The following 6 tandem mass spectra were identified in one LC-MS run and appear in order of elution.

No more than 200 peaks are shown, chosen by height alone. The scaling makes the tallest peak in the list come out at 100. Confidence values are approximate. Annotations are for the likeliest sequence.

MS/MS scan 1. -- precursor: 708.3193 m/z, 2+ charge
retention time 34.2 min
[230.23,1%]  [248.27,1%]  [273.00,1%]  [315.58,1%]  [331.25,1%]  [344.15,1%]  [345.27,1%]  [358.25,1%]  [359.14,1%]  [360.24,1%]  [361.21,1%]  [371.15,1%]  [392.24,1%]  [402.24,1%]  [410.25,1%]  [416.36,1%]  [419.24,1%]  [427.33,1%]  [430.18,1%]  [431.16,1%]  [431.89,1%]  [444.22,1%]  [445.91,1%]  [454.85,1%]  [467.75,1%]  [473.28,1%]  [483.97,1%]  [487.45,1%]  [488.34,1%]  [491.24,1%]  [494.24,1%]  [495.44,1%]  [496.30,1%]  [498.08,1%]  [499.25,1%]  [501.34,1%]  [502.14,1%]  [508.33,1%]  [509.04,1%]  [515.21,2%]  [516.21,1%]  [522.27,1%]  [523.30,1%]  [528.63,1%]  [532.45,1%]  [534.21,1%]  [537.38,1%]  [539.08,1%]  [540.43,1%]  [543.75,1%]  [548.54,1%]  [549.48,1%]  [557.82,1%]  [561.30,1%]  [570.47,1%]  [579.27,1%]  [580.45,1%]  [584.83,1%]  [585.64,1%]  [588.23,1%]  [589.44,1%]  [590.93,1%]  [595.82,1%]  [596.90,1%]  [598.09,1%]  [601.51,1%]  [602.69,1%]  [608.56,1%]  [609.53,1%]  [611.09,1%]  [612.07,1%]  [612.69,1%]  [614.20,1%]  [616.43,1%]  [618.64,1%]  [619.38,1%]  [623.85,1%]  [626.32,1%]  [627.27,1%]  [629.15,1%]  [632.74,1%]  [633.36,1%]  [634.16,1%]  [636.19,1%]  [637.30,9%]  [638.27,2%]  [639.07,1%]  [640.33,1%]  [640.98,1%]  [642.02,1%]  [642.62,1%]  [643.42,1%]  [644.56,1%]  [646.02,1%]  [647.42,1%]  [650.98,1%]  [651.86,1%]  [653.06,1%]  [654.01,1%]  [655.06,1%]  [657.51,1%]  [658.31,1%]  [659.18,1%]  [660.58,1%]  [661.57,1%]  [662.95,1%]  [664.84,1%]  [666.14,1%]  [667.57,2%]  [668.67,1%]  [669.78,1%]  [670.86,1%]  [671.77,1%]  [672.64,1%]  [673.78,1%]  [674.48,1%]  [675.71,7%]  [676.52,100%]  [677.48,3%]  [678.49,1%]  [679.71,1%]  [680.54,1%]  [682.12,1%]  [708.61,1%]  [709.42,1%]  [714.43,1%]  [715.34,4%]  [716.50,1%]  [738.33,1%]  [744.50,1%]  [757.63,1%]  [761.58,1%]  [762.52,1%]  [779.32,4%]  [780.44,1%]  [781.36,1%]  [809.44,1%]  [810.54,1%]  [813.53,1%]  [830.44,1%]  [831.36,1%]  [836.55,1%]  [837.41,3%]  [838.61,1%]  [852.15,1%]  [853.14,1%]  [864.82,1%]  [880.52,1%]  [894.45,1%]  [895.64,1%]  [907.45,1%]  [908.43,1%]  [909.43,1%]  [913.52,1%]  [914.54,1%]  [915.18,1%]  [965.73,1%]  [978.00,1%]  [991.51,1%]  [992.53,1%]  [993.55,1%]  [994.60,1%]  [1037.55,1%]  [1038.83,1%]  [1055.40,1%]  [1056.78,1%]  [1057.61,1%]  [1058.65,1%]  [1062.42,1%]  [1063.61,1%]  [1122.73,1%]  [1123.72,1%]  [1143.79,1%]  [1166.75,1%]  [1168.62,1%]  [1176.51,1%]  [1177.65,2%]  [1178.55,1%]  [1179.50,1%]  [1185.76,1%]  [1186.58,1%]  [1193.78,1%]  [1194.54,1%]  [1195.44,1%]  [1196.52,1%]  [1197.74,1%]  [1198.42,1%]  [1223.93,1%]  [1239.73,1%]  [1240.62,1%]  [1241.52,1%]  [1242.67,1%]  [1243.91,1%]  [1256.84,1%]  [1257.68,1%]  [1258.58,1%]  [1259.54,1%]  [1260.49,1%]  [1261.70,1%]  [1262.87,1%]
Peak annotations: [(637.30, "b3"), (638.27, "b3+i"), (779.32, "y7"), (780.44, "y7+i"), (837.41, "b5")]
Call: [+229.1629]-EYDAEAM[+15.9949]ADR
Confidence: high, 90%
Monoisotopic mass: 1414.6237 Da | Bond coverage: 2 of 9 | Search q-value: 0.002 | Protein match: Large ribosomal subunit protein uL18 C-terminal eukaryotes domain-containing protein (PECAL_2P09390, A0A8J2SCH1) | Organism: Pelagomonas calceolata

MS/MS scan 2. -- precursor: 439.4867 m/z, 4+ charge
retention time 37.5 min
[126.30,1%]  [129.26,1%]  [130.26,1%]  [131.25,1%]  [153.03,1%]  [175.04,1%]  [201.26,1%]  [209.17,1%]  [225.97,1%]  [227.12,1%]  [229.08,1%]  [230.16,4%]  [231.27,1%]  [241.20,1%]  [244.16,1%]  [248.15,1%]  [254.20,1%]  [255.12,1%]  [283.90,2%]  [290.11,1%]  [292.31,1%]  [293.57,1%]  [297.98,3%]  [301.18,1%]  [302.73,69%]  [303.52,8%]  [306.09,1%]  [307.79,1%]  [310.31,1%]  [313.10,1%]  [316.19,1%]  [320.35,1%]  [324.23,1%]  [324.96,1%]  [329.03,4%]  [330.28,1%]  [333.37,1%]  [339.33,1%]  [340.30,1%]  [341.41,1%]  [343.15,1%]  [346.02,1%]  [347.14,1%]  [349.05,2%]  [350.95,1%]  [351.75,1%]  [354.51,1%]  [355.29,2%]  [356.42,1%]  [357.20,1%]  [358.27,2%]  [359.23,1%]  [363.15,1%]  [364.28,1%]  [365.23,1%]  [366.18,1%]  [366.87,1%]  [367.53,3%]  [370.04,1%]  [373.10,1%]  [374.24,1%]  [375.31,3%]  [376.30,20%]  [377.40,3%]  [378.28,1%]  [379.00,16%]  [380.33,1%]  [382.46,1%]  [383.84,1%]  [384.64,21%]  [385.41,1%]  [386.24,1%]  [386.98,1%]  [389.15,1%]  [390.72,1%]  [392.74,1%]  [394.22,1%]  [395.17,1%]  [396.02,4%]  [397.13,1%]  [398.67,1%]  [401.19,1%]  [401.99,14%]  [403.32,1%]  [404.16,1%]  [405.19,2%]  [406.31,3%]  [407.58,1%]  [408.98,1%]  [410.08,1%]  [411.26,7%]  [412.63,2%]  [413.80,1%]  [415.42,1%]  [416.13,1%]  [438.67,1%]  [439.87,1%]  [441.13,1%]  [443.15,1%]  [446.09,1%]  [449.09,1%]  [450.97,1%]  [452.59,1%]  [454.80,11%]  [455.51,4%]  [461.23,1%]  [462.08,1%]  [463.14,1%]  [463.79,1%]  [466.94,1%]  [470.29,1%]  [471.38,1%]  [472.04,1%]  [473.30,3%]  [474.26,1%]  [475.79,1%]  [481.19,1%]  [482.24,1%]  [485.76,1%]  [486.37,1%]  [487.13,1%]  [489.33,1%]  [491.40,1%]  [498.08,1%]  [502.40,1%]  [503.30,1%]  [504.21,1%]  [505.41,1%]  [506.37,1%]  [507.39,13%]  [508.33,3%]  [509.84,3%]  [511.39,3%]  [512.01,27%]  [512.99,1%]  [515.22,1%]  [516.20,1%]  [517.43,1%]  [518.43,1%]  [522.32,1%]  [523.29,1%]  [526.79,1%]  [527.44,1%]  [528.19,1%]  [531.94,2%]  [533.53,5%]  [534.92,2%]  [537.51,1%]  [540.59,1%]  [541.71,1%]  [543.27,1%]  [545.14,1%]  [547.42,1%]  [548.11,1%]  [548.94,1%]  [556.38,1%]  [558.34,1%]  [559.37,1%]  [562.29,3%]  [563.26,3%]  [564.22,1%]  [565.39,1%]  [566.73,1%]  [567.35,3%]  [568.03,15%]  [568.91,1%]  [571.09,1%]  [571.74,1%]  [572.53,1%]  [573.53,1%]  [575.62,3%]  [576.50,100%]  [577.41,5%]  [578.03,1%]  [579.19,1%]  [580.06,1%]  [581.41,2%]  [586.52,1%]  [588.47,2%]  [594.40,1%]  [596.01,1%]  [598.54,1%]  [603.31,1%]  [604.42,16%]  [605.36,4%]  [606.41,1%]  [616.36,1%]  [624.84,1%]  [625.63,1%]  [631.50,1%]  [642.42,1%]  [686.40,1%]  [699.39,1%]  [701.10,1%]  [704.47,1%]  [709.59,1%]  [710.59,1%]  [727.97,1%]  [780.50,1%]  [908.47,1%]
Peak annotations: [(302.73, "y3^2"), (376.30, "y1"), (377.40, "y1+i"), (454.80, "b7^2"), (507.39, "y2"), (508.33, "y2+i"), (512.01, "b8^2"), (576.50, "b9^2"), (581.41, "y9^2"), (604.42, "y3"), (605.36, "y3+i")]
Call: [+229.1629]-HNLDAGANEPMK[+229.1629]
Confidence: very high, 99%
Monoisotopic mass: 1753.9187 Da | Bond coverage: 6 of 11 | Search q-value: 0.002

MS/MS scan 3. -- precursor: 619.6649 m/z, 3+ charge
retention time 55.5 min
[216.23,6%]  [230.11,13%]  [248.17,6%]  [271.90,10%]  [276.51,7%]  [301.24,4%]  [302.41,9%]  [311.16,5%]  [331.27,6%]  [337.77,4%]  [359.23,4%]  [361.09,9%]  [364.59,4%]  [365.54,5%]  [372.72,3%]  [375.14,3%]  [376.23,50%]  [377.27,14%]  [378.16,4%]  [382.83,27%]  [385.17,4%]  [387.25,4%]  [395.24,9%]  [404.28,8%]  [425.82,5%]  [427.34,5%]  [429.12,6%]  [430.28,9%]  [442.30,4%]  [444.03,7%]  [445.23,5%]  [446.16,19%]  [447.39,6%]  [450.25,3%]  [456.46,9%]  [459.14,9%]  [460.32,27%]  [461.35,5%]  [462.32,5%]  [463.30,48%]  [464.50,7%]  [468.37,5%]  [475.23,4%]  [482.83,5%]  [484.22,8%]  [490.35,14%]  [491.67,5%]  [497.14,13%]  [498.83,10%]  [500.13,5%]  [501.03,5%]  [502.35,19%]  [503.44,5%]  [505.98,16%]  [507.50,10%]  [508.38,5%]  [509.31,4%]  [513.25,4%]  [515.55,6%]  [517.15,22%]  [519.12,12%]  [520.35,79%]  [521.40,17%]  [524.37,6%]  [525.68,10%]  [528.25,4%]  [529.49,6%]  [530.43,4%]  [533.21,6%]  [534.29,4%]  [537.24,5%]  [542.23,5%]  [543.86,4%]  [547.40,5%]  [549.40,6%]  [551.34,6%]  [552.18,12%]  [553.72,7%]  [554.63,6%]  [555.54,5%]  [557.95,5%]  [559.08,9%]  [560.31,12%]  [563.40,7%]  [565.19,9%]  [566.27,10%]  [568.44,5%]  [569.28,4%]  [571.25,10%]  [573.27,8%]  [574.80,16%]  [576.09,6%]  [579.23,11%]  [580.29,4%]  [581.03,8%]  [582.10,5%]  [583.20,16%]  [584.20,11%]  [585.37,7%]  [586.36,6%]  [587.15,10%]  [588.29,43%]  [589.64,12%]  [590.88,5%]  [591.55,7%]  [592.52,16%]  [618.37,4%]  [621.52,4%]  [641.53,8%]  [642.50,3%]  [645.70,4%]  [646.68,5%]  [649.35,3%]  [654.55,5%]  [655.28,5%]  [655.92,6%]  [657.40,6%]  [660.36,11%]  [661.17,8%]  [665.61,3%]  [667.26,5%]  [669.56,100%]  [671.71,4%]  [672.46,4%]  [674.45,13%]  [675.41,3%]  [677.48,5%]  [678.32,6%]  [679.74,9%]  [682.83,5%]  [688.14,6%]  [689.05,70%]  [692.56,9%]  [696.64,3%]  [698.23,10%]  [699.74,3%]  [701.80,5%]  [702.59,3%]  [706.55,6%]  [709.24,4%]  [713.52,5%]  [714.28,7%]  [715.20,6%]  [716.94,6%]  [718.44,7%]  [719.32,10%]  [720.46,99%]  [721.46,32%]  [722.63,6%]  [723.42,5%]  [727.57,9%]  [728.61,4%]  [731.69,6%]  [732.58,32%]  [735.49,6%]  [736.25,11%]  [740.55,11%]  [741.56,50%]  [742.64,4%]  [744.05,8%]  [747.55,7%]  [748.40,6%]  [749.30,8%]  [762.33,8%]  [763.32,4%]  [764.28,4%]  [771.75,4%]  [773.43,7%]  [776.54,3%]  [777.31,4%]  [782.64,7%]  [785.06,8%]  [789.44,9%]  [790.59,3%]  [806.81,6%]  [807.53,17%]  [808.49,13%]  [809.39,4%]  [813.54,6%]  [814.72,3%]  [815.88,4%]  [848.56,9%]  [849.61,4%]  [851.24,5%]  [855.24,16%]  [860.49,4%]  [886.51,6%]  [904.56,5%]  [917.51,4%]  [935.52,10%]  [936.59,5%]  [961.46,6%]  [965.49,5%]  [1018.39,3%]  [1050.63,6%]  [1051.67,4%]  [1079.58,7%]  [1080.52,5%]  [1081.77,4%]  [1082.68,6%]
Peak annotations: [(376.23, "y1"), (377.27, "y1+i"), (460.32, "b2"), (461.35, "b2+i"), (463.30, "y2"), (502.35, "y3-H2O"), (503.44, "y3-H2O+i"), (520.35, "y3"), (521.40, "y3+i"), (525.68, "y8^2 or b7^2"), (660.36, "b10-H2O^2"), (669.56, "b10^2"), (674.45, "y5-H2O"), (689.05, "b11-H2O^2"), (692.56, "y5 or a4"), (720.46, "b4"), (721.46, "b4+i"), (732.58, "b12-H2O^2"), (741.56, "b12^2"), (789.44, "b5-H2O or y6-H2O"), (807.53, "b5 or y6"), (935.52, "b6"), (936.59, "b6+i")]
Call: [+229.1629]-MVFISQDDATGSK[+229.1629]
Confidence: very high, 98%
Monoisotopic mass: 1855.9755 Da | Bond coverage: 6 of 12 | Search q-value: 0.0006 | Protein match: Band 7 domain-containing protein (PCAL00307_LOCUS4880, A0A7S3ZP35) | Organism: Pelagomonas calceolata

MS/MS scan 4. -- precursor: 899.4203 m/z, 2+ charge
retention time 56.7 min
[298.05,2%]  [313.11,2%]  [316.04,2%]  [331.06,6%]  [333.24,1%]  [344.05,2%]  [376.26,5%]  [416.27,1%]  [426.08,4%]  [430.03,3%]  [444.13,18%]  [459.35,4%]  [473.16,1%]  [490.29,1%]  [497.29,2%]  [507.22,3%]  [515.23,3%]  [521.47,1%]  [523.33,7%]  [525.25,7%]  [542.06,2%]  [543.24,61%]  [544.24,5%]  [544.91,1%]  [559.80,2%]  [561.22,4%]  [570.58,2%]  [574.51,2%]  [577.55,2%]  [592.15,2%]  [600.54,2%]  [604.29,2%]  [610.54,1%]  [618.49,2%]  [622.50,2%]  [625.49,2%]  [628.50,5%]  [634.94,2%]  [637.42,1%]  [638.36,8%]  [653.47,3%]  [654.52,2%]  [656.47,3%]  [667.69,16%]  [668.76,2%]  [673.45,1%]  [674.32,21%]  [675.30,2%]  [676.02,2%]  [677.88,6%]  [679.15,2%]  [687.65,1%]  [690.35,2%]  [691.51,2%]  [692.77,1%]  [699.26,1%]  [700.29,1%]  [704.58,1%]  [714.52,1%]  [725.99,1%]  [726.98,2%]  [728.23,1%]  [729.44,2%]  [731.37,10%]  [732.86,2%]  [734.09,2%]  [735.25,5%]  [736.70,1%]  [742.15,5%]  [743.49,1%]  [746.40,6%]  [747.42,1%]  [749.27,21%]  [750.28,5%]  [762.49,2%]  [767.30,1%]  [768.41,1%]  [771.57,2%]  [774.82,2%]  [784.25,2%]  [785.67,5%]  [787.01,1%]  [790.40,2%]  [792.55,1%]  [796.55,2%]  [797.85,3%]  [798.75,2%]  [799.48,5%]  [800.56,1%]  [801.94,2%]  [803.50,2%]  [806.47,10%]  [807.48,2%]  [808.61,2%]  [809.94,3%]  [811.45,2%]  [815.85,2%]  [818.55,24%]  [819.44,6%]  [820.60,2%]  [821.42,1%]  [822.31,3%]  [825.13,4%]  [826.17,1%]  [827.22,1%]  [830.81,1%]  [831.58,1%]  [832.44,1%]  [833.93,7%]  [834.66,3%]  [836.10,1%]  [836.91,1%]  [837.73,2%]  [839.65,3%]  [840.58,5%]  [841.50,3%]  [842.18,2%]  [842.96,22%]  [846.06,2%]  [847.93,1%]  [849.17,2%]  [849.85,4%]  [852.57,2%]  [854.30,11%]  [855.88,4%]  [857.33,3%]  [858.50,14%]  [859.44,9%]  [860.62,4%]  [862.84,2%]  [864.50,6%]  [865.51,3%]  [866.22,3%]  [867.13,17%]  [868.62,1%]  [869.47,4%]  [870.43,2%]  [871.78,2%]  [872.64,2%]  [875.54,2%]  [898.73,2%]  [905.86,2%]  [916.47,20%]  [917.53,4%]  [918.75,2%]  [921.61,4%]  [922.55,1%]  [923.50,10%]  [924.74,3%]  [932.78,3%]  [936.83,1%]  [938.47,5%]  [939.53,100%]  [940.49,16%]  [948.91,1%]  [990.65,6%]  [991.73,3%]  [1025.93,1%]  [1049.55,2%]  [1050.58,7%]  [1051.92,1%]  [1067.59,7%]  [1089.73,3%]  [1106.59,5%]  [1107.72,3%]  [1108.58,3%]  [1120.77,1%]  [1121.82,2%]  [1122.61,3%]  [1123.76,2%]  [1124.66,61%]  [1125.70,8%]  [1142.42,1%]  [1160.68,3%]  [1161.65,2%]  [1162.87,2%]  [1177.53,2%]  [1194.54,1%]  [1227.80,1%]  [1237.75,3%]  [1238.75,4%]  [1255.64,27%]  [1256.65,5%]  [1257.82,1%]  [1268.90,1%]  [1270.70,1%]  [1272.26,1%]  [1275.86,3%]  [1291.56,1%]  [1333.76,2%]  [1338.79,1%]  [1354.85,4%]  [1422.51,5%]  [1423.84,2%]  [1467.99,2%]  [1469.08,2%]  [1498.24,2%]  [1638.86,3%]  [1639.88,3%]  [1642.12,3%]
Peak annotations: [(376.26, "y1"), (444.13, "b4"), (515.23, "a5"), (523.33, "y2"), (525.25, "b5-H2O"), (543.24, "b5"), (544.24, "b5+i"), (638.36, "y3"), (674.32, "b6"), (675.30, "b6+i"), (731.37, "b7"), (842.96, "y13^2"), (859.44, "b8"), (860.62, "b8+i"), (864.50, "y5-H2O"), (916.47, "b9"), (917.53, "b9+i"), (921.61, "y6-H2O"), (939.53, "y6"), (940.49, "y6+i"), (1050.58, "y7-NH3"), (1067.59, "y7"), (1106.59, "y8-H2O"), (1107.72, "y8-H2O+i"), (1124.66, "y8"), (1125.70, "y8+i"), (1160.68, "b11"), (1161.65, "b11+i"), (1255.64, "y9"), (1256.65, "y9+i")]
Call: [+42.0106]-ASDQVMGQGPFDM[+15.9949]K[+229.1629]
Confidence: very high, 99%
Monoisotopic mass: 1796.8276 Da | Bond coverage: 10 of 13 | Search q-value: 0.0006

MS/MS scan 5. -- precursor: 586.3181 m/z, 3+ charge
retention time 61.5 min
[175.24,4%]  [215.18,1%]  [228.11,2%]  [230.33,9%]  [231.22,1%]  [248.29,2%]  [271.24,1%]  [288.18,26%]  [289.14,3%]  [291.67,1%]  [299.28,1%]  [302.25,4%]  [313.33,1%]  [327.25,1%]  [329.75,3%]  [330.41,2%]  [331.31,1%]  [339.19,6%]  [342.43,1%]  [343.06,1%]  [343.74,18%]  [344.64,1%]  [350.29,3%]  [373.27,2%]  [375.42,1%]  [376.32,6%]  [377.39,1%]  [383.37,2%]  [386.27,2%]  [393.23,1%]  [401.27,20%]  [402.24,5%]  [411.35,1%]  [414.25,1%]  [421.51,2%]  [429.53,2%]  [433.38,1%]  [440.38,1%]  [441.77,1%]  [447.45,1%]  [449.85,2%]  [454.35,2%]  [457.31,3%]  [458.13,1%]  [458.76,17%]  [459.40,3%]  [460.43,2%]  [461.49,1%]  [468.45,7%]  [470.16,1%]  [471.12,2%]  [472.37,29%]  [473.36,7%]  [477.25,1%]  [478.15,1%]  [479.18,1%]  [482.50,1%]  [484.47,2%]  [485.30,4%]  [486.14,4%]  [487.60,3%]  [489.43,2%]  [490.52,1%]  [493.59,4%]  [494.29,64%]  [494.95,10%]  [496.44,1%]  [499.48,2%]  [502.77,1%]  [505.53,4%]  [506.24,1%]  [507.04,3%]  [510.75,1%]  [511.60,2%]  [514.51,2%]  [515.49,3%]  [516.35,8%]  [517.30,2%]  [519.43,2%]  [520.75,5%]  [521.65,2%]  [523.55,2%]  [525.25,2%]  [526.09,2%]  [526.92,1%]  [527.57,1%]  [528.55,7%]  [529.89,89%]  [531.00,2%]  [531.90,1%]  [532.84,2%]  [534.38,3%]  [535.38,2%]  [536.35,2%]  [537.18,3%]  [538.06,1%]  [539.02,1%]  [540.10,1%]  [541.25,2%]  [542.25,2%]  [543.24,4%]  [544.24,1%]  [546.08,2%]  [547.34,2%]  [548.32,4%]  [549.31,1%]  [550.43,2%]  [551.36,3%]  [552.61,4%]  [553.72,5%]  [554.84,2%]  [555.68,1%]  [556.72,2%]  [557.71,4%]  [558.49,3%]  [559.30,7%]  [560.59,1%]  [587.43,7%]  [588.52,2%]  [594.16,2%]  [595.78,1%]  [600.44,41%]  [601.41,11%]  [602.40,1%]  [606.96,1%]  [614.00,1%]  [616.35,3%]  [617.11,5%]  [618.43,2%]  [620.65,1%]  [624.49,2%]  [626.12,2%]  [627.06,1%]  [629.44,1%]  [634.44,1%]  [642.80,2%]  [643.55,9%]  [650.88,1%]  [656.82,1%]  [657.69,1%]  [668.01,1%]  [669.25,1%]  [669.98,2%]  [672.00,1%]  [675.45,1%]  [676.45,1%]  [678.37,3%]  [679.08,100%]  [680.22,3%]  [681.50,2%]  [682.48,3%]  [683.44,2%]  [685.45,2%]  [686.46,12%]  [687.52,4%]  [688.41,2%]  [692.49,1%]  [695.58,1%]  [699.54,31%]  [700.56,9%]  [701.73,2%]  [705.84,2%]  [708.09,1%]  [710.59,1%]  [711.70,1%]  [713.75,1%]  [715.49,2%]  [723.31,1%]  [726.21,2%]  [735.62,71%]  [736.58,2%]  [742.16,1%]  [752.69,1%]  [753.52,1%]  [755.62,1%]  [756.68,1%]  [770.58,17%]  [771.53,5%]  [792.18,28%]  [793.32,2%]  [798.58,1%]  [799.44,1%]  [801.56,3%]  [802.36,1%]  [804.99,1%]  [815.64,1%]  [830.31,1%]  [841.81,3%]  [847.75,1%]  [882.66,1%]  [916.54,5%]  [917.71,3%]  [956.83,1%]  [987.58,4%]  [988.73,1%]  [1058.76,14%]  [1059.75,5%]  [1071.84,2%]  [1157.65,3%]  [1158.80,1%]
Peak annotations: [(175.24, "y1"), (230.33, "b3^2"), (288.18, "y2"), (343.74, "b6^2"), (401.27, "y3"), (454.35, "y4-H2O"), (458.76, "b8^2"), (459.40, "b3"), (472.37, "y4"), (473.36, "y4+i"), (494.29, "b9^2"), (516.35, "b4"), (517.30, "b4+i"), (529.89, "b10^2"), (600.44, "y5"), (601.41, "y5+i"), (643.55, "b12^2"), (679.08, "b13^2"), (682.48, "y6-NH3"), (683.44, "y6-NH3+i"), (686.46, "b6"), (687.52, "b6+i"), (699.54, "y6"), (700.56, "y6+i"), (735.62, "b14^2"), (770.58, "y7"), (771.53, "y7+i"), (792.18, "b15^2"), (801.56, "b7"), (802.36, "b7+i"), (916.54, "b8"), (917.71, "b8+i"), (987.58, "b9"), (988.73, "b9+i"), (1058.76, "b10"), (1059.75, "b10+i"), (1157.65, "b11"), (1158.80, "b11+i")]
Call: [+229.1629]-DGGGAVDDAAVQALLR
Confidence: very high, 99%
Monoisotopic mass: 1755.9318 Da | Bond coverage: 12 of 15 | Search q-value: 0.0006 | Protein match: FHA domain-containing protein (PCAL00307_LOCUS16993, A0A7S4A2F4) | Organism: Pelagomonas calceolata

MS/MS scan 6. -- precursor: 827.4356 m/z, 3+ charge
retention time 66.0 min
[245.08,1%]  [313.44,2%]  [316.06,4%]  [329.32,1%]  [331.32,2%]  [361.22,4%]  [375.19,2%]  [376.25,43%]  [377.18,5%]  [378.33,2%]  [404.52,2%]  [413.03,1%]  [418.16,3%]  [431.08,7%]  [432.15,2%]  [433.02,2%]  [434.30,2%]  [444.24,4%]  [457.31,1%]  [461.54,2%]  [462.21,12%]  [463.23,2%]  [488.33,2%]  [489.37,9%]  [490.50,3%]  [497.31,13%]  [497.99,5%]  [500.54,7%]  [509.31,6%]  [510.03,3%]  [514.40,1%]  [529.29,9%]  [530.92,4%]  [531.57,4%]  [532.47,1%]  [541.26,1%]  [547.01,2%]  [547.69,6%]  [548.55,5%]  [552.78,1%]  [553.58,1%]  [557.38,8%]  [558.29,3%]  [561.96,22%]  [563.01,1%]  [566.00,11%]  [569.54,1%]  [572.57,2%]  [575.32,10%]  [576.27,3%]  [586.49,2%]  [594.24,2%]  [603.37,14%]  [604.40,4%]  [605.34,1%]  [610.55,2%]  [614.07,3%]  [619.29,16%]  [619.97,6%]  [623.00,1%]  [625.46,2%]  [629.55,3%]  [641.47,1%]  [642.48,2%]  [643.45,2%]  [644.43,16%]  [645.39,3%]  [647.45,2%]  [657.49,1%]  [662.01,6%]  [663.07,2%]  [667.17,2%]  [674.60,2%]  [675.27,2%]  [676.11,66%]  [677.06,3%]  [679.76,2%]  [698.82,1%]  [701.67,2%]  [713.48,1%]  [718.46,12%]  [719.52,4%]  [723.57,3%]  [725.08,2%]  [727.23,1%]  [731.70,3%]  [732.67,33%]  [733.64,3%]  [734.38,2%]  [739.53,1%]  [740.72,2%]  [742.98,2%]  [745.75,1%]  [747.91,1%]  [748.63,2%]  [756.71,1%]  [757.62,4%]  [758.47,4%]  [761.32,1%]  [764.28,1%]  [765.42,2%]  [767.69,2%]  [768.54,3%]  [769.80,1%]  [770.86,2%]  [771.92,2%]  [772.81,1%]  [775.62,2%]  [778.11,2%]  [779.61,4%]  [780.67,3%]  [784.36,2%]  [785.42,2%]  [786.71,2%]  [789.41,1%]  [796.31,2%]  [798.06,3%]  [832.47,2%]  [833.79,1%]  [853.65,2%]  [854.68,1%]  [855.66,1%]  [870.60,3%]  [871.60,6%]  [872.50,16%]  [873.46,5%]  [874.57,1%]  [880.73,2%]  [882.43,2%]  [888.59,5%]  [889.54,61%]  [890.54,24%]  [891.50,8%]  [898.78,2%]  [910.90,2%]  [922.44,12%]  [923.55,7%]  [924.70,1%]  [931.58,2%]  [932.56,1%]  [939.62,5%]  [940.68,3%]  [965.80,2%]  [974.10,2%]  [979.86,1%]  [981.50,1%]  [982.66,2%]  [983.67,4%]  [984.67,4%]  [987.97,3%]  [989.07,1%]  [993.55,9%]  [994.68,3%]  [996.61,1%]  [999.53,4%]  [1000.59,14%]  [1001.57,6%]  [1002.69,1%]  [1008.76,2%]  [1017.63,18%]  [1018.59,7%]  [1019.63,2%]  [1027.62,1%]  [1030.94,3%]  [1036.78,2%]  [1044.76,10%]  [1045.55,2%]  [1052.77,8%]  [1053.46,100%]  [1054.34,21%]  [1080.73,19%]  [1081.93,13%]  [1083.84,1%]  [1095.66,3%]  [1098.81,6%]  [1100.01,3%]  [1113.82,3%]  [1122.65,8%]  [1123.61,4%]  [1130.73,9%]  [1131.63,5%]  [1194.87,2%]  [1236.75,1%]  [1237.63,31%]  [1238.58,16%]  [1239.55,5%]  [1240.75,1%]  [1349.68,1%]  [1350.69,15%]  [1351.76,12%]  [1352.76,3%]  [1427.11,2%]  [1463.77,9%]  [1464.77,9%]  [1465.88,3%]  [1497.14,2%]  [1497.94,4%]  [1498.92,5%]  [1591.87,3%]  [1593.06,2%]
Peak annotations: [(376.25, "y1"), (377.18, "y1+i"), (489.37, "y2"), (490.50, "y2+i"), (497.31, "b7^2"), (561.96, "b8^2"), (566.00, "y8^2"), (603.37, "y3"), (604.40, "y3+i"), (619.29, "b9^2"), (644.43, "b4"), (645.39, "b4+i"), (676.11, "b10^2"), (718.46, "y4"), (719.52, "y4+i"), (732.67, "b11^2"), (872.50, "y6-NH3"), (873.46, "y6-NH3+i"), (889.54, "y6"), (890.54, "y6+i"), (922.44, "b6"), (923.55, "b6+i"), (993.55, "b7"), (994.68, "b7+i"), (999.53, "y7-H2O"), (1000.59, "y7-NH3"), (1001.57, "y7-NH3+i"), (1017.63, "y7"), (1018.59, "y7+i"), (1053.46, "b17^2"), (1122.65, "b8"), (1123.61, "b8+i"), (1130.73, "y8"), (1131.63, "y8+i"), (1237.63, "b9"), (1238.58, "b9+i"), (1350.69, "b10"), (1351.76, "b10+i"), (1463.77, "b11"), (1464.77, "b11+i"), (1591.87, "b12"), (1593.06, "b12+i")]
Call: [+229.1629]-VSDLYDAEDIIQGNDNIK[+229.1629]
Confidence: very high, 99%
Monoisotopic mass: 2479.2848 Da | Bond coverage: 12 of 17 | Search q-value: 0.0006 | Protein match: Photosystem II 12 kDa extrinsic protein (PECAL_4P14060, A0A8J2SKL7) | Organism: Pelagomonas calceolata

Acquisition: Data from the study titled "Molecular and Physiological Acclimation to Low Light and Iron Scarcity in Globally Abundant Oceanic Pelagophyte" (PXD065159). The biological material was derived from Pelagomonas calceolata. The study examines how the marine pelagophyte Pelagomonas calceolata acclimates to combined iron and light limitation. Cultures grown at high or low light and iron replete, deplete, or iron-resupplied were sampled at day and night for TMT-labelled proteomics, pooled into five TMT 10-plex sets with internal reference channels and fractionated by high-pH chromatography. Cell pellets lysed, proteins reduced, alkylated, trypsin digested, C18 desalted, TMT10plex labelled with pooled reference channels, five sets fractionated by high-pH C18 and analysed on an LTQ Orbitrap Velos. Recorded for this sample: strain: CCMP1756; material: cells; medium: Aquil synthetic seawater; mixed conditions: iron replete, deplete and resupply at high and low light, day and night, plus pooled reference; fraction: 4. The digestion used trypsin. Data were collected with CID fragmentation on LTQ Orbitrap Velos. Fragment m/z values are accurate only to about 0.5.